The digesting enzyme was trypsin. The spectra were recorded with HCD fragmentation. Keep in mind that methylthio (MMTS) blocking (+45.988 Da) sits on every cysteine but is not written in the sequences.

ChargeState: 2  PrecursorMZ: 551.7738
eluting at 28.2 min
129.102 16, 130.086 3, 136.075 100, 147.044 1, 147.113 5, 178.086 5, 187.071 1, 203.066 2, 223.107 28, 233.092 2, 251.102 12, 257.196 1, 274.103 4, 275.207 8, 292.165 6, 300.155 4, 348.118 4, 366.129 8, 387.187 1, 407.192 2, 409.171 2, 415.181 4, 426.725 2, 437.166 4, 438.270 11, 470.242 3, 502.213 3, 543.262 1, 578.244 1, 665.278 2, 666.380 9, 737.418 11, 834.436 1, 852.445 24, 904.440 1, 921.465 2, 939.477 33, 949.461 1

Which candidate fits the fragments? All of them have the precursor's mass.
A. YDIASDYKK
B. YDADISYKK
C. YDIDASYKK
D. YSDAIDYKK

Choice D (YSDAIDYKK). Matches among the b and y ions: 6 for A, 7 for B, 7 for C and 13 for D.

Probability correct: 99%
Labelled peaks: 147.11 [y1]; 275.21 [y2]; 438.27 [y3]; 666.38 [y5]; 737.42 [y6]; 852.45 [y7]; 426.73 [y7^2]; 939.48 [y8]; 470.24 [y8^2]; 251.10 [b2]; 366.13 [b3]; 437.17 [b4]; 665.28 [b6]; 129.10 [y1-H2O]; 130.09 [y1-NH3]; 257.20 [y2-H2O]; 834.44 [y7-H2O]; 921.47 [y8-H2O]; 233.09 [b2-H2O]; 348.12 [b3-H2O]; 223.11 [a2]; 409.17 [a4]; 543.26 [p-NH3^2]; 187.07 [int(DA)]; 203.07 [int(SD)]; 274.10 [int(SDA)]; 292.17 [int(YK)]; 300.16 [int(DAI)]; 387.19 [int(SDAI)]; 407.19 [int(DYK)]; 415.18 [int(DAID)]; 136.08 [Y immonium]